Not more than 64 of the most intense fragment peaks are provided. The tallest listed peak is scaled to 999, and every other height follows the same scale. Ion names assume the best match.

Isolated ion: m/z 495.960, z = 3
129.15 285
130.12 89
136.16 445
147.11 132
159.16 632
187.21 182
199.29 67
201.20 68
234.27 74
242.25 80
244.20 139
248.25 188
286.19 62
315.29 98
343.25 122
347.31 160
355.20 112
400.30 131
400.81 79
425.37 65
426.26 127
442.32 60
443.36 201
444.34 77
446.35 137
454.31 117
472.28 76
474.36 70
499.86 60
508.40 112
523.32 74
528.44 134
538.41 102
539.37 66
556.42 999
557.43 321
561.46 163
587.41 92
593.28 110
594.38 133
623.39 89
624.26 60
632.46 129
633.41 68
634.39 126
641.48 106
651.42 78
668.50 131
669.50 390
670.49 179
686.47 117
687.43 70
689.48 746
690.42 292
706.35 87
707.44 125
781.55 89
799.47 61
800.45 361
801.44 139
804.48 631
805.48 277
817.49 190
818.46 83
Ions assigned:
y_1 147.11
y_2 248.25
y_3 347.31
y_4 446.35
y_5 561.46
y_6 632.46
y_7 689.48
y_8 817.49
b_5 443.36
b_6 556.42
b_7 669.50
y_1-H2O 129.15
y_8-H2O 799.47
b_5-H2O 425.37
b_5-NH3 426.26
b_6-H2O 538.41
b_10-H2O 2+ 454.31
a_6 528.44
b_5 isotope 444.34
b_6 isotope 557.43
y_6 isotope 633.41
y_7 isotope 690.42
y_8 isotope 818.46
Best candidate: KGSIGLLQGADVVTK [99%]
PTMs: none; Formula: C65H116N18O21; Share of listed intensity explained: 47%; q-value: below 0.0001; Protein match: Phosphoglycerate mutase (Nmar_0537, A9A220); Location: 405-419

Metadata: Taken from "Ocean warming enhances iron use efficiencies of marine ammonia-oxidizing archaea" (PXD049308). The analysed material came from Nitrosopumilus maritimus SCM1. Conditions of this sample: strain: SCM1; material: whole cells; medium: trace metal clean medium with 1 mM ammonia. Protease used: trypsin. Spectra from Orbitrap Fusion. Low-resolution MS/MS; allow 0.5 m/z on fragment masses.